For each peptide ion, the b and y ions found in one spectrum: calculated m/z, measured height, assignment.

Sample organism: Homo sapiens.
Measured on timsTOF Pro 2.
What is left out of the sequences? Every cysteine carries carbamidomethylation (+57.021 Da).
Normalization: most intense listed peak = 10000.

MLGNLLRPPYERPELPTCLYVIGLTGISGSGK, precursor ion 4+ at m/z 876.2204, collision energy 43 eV
435.2198:7578 y5
548.3038:6367 y6
605.3253:6177 y7
706.3730:10000 y8
720.8926:7261 b12^2
819.4570:4458 y9
876.4785:6880 y10
989.5326:6626 b17^2
989.5626:6050 y11
1069.5479:6113 b18^2
1088.6310:3757 y12
1126.0900:5034 b19^2
1207.6216:5034 b20^2
1257.1558:6562 b21^2

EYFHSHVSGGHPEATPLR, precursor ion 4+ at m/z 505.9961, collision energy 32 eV
385.2558:3154 y3
392.2216:4985 y7^2
401.1694:3604 b6^2
460.7511:3813 y8^2
486.3035:871 y4
557.3406:10000 y5
610.8228:2703 y12^2
679.3522:2793 y13^2
686.3832:5854 y6
783.4359:8560 y7
801.3315:721 b6
900.3999:1621 b7
1034.5377:3184 y10
1101.4749:691 b10
1121.5698:3513 y11
1220.6382:931 y12

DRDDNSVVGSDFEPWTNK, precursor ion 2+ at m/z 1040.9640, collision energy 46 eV
616.2321:4707 b5
645.3355:5708 y5
703.2642:5586 b6
774.3781:4883 y6
802.3326:3706 b7
901.4010:7119 b8
921.4465:6001 y7
1036.4734:10000 y8
1045.4545:6001 b10
1436.5924:3472 b13

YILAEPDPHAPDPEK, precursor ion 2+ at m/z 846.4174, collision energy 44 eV
277.1547:5815 b2
373.2082:9082 y3
390.2387:3674 b3
461.2758:10000 b4
488.2351:5508 y4
585.2878:9644 y5
590.3184:2654 b5
656.3250:3623 y6
793.3839:4336 y7
802.3981:3826 b7
890.4366:4387 y8
899.4509:2347 b8
1005.4636:5356 y9
1102.5164:4133 y10
1231.5590:4897 y11
1302.5961:4592 y12
1319.6266:2449 b12
1415.6802:4236 y13
1416.6794:2551 b13

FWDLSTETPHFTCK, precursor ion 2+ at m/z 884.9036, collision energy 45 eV
307.1435:2415 y2
334.1550:6831 b2
408.1911:6982 y3
449.1819:10000 b3
555.2595:4226 y4
562.2660:4414 b4
649.2980:2378 b5
692.3185:5171 y5
750.3457:2490 b6
789.3712:7207 y6
879.3883:5093 b7
890.4189:4341 y7
980.4360:2452 b8
1019.4615:3320 y8
1120.5092:3208 y9
1207.5413:4114 y10
1320.6252:2452 y11
1435.6522:5737 y12
1462.6638:1660 b12

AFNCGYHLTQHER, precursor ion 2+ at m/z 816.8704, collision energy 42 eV
441.2205:5601 y3
550.2078:5801 b5
569.2791:3467 y4
670.3267:667 y5
713.2712:10000 b6
850.3301:5864 b7
920.4697:7334 y7
963.4141:3201 b8
1064.4618:6602 b9

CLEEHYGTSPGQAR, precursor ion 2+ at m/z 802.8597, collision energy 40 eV
403.1646:9458 b3
528.2889:4883 y5
532.2072:7905 b4
615.3209:5581 y6
669.2661:6821 b5
716.3686:6436 y7
773.3900:10000 y8
1073.5123:6978 y10
1202.5549:6743 y11

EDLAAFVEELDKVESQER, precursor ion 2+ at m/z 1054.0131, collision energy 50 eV
429.1980:10000 b4
500.2351:6821 b5
519.2521:2119 y4
647.3035:5762 b6
648.2947:4041 y5
746.3719:9736 b7
747.3632:9604 y6
875.4146:4768 b8
990.4850:6489 y8
1004.4571:5498 b9
1232.6117:3179 y10
1361.6543:3774 y11
1460.7228:2450 y12
1607.7911:3906 y13

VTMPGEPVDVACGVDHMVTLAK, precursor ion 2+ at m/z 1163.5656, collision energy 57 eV
331.2340:10000 y3
531.3501:6812 y5
615.2807:8877 b6
662.3906:9395 y6
799.4495:7412 y7
811.4019:8105 b8
914.4764:7241 y8
926.4288:6465 b9
1013.5448:5518 y9
1070.5663:7847 y10
1230.5969:7930 y11
1301.6340:4741 y12
1400.7025:5518 y13

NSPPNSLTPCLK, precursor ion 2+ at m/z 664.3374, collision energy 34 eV
517.2803:10000 y4
710.3468:8486 b7
811.3945:6221 b8
932.4870:840 y8
1029.5398:8906 y9
1126.5925:7393 y10

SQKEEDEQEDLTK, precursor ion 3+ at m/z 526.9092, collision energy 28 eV
248.1605:5020 y2
423.6774:10000 b7^2
473.2354:2791 b4
476.2715:3562 y4
602.2780:1888 b5
605.3141:6694 y5
682.3148:4678 y11^2
717.3050:2146 b6
733.3727:2791 y6
846.3476:3606 b7
862.4153:6265 y7
977.4422:2146 y8